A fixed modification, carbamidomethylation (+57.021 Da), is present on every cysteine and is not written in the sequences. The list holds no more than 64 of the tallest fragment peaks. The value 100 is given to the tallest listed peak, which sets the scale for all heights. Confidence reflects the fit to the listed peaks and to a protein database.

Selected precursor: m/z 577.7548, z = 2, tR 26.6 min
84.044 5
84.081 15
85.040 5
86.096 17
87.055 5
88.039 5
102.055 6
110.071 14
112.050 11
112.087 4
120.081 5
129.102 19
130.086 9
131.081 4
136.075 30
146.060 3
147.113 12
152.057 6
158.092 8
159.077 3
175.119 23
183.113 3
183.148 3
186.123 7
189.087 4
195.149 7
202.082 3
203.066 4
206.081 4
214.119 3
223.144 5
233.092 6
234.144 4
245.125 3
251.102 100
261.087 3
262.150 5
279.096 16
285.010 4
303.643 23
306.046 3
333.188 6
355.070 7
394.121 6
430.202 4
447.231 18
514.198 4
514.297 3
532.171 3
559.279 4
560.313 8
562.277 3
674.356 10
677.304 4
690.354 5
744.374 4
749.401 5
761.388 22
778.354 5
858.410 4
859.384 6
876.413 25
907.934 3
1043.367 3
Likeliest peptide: DYDSNLNASR
Confidence: 0.99
Competing matches: n/a
Theoretical neutral mass: 1153.5000 Da; Error: -4.3 ppm; Matched intensity: 59%; Bond coverage: 8 of 9; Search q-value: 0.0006; Protein: Inositol 1,4,5-trisphosphate-gated calcium channel ITPR3 (ITPR3, Q14573); Neutral mass: 1153.495 Da; Residues whose order the peaks leave open: D1-Y2
Peak assignments: 86.096 Imm-L/I, 87.055 Imm-N, 88.039 a1, 112.087 Imm-R-NH3, 131.081 AS-CO internal, 136.075 Imm-Y, 158.092 y1-NH3, 159.077 AS internal, 175.119 y1, 202.082 SN internal, 203.066 DS internal, 245.125 y2-NH3, 251.102 a2, 261.087 b2-H2O, 262.150 y2, 279.096 b2, 333.188 y3, 394.121 b3, 430.202 y4-NH3, 447.231 y4, 560.313 y5, 674.356 y6, 761.388 y7, 858.410 y8-H2O, 859.384 y8-NH3, 876.413 y8

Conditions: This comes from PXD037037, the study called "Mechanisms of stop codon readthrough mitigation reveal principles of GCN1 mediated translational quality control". The study's record names Caenorhabditis elegans and Homo sapiens. Digestion of the proteins employed trypsin. The measurements used Q Exactive HF as the mass spectrometer and HCD for fragmentation.